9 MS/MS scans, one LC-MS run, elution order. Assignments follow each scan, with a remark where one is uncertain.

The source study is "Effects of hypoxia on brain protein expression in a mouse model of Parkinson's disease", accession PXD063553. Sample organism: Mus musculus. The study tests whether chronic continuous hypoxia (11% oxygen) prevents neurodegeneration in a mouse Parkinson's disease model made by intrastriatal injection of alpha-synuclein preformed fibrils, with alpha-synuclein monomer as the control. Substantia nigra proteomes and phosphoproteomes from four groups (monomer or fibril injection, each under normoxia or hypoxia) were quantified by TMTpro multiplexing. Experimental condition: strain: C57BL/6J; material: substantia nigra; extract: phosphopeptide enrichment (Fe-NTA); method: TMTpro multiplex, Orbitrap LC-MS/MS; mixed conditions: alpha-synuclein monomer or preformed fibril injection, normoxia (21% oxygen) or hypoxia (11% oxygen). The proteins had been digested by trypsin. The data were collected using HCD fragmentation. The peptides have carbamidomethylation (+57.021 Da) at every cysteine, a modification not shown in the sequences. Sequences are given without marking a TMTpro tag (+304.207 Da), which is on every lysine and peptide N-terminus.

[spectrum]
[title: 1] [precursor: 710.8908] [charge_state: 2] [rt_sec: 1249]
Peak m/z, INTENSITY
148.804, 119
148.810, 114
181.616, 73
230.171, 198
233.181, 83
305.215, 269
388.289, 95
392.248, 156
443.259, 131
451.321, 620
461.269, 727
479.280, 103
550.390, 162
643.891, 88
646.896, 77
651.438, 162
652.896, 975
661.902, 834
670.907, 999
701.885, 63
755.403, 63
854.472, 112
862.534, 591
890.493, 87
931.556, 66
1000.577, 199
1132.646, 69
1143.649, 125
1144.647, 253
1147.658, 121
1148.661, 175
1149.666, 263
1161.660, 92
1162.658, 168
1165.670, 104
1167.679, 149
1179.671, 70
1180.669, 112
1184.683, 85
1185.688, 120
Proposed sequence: SS[+79.9663]PNTVK (confident, 99%)
Matched peaks:
ion	m/z
y1+	451.321
y2+	550.390
y3+	651.438
y5+	862.534
b1+	392.248
y6-H3PO4+	931.556
b2-H3PO4+	461.269
parent-H3PO4++	661.902
parent-H2O++	701.885
whole tag	305.215

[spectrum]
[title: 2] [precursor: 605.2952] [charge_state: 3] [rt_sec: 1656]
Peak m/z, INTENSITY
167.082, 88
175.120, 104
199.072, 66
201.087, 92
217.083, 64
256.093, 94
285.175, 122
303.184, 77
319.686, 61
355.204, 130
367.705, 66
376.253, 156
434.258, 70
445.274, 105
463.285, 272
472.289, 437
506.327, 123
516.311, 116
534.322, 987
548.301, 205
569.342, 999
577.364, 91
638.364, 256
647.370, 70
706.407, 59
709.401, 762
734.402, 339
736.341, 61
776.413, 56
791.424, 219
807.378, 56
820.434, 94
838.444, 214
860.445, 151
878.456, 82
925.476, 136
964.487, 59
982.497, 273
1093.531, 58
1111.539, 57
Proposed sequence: ASAAEGSEAS[+79.9663]PPSLR (confident, 99%)
Matched peaks:
ion	m/z
y1+	175.120
y4+	472.289
y5+	569.342
y5++	285.175
y6+	736.341
y7+	807.378
b1+	376.253
b2+	463.285
b3+	534.322
b5+	734.402
b6+	791.424
b7+	878.456
y6-H3PO4+	638.364
y6-H3PO4++	319.686
y7-H3PO4+	709.401
y7-H3PO4++	355.204
y8-H3PO4+	838.444
y9-H3PO4+	925.476
y10-H3PO4+	982.497
y11-H3PO4+	1111.539
b2-H2O+	445.274
b3-H2O+	516.311
b7-H2O+	860.445
a3+	506.327
a5+	706.407
int. SE-H2O	199.072
int. AE	201.087
int. SE	217.083

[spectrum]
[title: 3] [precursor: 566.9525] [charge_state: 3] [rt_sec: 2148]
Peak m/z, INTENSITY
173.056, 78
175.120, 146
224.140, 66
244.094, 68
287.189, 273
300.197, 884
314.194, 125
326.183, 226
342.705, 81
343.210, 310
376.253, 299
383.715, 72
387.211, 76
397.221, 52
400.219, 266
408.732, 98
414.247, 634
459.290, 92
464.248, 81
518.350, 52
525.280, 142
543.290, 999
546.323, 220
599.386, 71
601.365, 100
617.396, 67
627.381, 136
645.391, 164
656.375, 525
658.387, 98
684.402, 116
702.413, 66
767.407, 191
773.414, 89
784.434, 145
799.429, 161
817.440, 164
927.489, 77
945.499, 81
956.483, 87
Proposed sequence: ATS[+79.9663]VGDQLEAPAR (tentative, 60%); AT[+79.9663]SVGDQLEAPAR (doubtful, 35%)
Matched peaks (best match):
ion	m/z
y1+	175.120
y3+	343.210
y4+	414.247
y5+	543.290
y6+	656.375
y7+	784.434
y9+	956.483
b1+	376.253
y3-NH3+	326.183
y4-NH3+	397.221
y5-H2O+	525.280
y7-NH3+	767.407
y7-H2O++	383.715
b2-H2O+	459.290
b3-H3PO4+	546.323
b4-H3PO4+	645.391
b5-H3PO4+	702.413
b6-H3PO4+	817.440
b7-H3PO4+	945.499
int. GD	173.056
int. DQ	244.094

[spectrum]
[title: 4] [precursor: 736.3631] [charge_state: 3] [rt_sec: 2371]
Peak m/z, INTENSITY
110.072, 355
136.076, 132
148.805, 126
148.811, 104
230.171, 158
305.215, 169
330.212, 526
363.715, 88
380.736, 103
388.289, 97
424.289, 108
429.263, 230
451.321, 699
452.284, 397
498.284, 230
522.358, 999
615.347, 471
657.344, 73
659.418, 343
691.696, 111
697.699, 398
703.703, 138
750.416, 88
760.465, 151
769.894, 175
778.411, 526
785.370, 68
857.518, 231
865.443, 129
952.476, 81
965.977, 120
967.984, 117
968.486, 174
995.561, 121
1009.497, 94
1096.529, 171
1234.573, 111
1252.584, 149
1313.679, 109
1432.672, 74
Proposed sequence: FYYSSGSSS[+79.9663]PTHAK (leaning, 75%); FYYSSGSS[+79.9663]SPTHAK (doubtful, 20%)
Matched peaks (best match):
ion	m/z
y1+	451.321
y2+	522.358
y3+	659.418
y3++	330.212
y4+	760.465
y4++	380.736
y5+	857.518
y5++	429.263
b1+	452.284
b2+	615.347
b3+	778.411
b4+	865.443
b5+	952.476
b6+	1009.497
b7+	1096.529
b9-H3PO4+	1252.584
a1+	424.289
a3+	750.416
parent-H3PO4+++	703.703
H immonium	110.072
Y immonium	136.076
whole tag	305.215

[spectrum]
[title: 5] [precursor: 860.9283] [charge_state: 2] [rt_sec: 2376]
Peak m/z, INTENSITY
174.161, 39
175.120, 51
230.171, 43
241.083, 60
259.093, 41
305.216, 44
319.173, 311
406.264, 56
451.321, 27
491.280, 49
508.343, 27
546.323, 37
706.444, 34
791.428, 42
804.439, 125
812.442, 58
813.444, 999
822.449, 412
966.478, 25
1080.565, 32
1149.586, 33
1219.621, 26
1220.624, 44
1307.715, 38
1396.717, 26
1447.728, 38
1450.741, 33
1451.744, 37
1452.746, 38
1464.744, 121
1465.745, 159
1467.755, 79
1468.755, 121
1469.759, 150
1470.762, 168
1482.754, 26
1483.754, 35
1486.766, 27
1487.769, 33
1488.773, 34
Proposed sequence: TAS[+79.9663]LTSAASIDGSR (tentative, 55%); TASLTS[+79.9663]AASIDGSR (doubtful, 15%); TASLTSAAS[+79.9663]IDGSR (doubtful, 10%); TASLT[+79.9663]SAASIDGSR (doubtful, 10%)
Matched peaks (best match):
ion	m/z
y1+	175.120
y3+	319.173
b1+	406.264
b3-H3PO4+	546.323
whole tag	305.216

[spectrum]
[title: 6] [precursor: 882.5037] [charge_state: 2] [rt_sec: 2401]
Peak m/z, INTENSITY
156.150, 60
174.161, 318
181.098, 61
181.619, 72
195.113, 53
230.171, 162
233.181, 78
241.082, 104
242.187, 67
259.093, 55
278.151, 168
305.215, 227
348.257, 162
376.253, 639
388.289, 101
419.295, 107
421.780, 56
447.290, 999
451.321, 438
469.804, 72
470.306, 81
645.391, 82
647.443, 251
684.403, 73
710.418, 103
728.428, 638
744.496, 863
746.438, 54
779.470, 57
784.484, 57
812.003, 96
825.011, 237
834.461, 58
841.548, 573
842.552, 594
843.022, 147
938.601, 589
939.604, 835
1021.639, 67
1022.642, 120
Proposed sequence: AAPTT[+79.9663]PPPPVK (confident, 99%)
Matched peaks:
ion	m/z
y1+	451.321
y3+	647.443
y4+	744.496
y5+	841.548
y6+	938.601
y6++	469.804
b1+	376.253
b2+	447.290
b4+	645.391
y7-H3PO4+	1021.639
b5-H3PO4+	728.428
a1+	348.257
a2+	419.295
int. PP	195.113
whole tag	305.215
y6++ isotope	470.306
y5+ isotope	842.552

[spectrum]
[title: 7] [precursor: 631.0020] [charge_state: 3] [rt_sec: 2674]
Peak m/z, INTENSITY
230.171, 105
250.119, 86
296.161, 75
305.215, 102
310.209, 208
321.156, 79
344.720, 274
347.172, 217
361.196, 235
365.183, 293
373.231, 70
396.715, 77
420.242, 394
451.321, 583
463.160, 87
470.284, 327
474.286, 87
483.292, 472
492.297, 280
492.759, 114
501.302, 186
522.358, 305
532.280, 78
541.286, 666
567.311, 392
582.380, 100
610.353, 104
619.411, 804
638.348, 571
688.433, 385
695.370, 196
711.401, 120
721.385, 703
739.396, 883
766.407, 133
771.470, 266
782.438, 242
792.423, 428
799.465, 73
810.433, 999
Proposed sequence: DFATAPPTS[+79.9663]PAK (confident, 98%)
Matched peaks:
ion	m/z
y1+	451.321
y2+	522.358
y3+	619.411
y3++	310.209
y6++	492.759
y7++	541.286
b1+	420.242
b2+	567.311
b3+	638.348
b4+	739.396
b5+	810.433
y4-H3PO4+	688.433
y4-H3PO4++	344.720
y7-H3PO4++	492.297
y7-H2O++	532.280
b4-H2O+	721.385
b5-H2O+	792.423
a3+	610.353
a4+	711.401
a5+	782.438
int. PPT	296.161
int. PPTS[+79.9663]	463.160
whole tag	305.215

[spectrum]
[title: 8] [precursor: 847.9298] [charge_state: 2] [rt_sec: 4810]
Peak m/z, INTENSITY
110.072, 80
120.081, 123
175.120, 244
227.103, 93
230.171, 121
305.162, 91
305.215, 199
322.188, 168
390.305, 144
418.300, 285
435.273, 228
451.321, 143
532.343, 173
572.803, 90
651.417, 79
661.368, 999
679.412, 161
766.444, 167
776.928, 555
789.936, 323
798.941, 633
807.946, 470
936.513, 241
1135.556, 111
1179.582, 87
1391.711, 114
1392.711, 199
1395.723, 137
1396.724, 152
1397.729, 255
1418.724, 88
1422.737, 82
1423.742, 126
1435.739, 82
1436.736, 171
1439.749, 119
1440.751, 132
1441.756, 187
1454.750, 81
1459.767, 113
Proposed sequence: LNFSTS[+79.9663]PEIFR (fairly confident, 95%)
Matched peaks:
ion	m/z
y1+	175.120
y2+	322.188
y3+	435.273
y5+	661.368
b1+	418.300
b2+	532.343
b3+	679.412
b4+	766.444
y2-NH3+	305.162
y10-H3PO4+	1179.582
b6-H3PO4+	936.513
a1+	390.305
a3+	651.417
parent-H3PO4++	798.941
int. PE	227.103
F immonium	120.081
whole tag	305.215

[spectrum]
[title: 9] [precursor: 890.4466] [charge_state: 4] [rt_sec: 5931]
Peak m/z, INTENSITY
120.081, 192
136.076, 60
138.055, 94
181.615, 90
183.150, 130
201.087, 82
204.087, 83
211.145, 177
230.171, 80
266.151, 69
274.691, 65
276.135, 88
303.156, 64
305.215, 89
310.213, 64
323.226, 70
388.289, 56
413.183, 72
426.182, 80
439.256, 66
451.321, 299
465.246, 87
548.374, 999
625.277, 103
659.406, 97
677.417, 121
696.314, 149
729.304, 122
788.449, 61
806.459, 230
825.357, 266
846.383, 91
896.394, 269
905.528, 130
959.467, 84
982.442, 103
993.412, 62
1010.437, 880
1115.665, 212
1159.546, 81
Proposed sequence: CCAEANPPACYGTVLAEFQPLVEEPK (fairly confident, 90%)
Matched peaks:
ion	m/z
y1+	451.321
y2+	548.374
y2++	274.691
y3+	677.417
y4+	806.459
y5+	905.528
y7+	1115.665
b1+	465.246
b2+	625.277
b3+	696.314
b4+	825.357
b5+	896.394
b6+	1010.437
y3-H2O+	659.406
y4-H2O+	788.449
b6-NH3+	993.412
a6+	982.442
int. PL-CO	183.150
int. AE	201.087
int. PL	211.145
int. PPA	266.151
int. FQ	276.135
int. PLV	310.213
int. PPAC	426.182
int. PLVE	439.256
F immonium	120.081
Y immonium	136.076
whole tag	305.215